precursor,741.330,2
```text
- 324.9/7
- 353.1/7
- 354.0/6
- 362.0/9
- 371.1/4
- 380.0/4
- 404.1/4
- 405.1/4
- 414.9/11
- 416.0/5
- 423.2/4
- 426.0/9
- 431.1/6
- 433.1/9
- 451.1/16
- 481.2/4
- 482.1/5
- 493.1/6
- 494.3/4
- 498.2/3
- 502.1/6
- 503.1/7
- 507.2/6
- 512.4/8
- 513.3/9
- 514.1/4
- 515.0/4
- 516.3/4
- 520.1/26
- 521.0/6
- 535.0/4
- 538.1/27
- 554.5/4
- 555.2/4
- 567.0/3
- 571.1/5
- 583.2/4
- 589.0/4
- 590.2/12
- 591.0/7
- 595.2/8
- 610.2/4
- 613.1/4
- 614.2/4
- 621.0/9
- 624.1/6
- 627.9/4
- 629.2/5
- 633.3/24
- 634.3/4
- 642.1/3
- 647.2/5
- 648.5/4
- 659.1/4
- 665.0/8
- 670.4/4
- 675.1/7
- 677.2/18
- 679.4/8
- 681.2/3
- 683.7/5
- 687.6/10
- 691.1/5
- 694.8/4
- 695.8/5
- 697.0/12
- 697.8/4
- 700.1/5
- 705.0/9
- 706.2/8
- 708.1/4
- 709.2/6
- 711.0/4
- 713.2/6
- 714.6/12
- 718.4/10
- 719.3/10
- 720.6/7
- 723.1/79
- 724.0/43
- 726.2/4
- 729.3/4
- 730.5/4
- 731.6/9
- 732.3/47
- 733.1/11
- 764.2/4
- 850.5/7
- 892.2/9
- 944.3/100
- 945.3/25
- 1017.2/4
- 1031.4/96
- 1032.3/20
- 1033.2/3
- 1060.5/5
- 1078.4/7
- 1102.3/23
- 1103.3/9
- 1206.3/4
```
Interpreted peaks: 362.0 b3-H2O, 380.0 b3, 404.1 y3, 423.2 a4, 433.1 b4-H2O, 451.1 b4, 520.1 b5-H2O, 538.1 b5, 590.2 y4, 633.3 y10^2+, 718.4 y5, 732.3 p-H2O^2+, 764.2 b7, 892.2 b8, 944.3 y7, 945.3 y7 isotope, 1031.4 y8, 1032.3 y8 isotope, 1078.4 b9, 1102.3 y9, 1103.3 y9 isotope, 1206.3 b10
Top hit: N[Deamidated]TYASPEQWQEK
Certainty: 99%
Mods: deamidation on N1 | Monoisotopic mass: 1480.6470 Da | Share of listed intensity explained: 46% | Precursor neutral mass: 1480.645 Da | Residues the ladder does not order: N1-T2, P6-E7, E11-K12

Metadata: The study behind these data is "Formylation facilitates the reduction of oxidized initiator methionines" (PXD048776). The sample material stems from Escherichia coli. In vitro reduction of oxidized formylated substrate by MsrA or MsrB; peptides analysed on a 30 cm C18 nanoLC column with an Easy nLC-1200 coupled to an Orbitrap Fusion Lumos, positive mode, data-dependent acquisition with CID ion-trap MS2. Protein cleavage by trypsin. Peptide fragmentation: CID. Expect fragment mass errors of up to 0.5 m/z.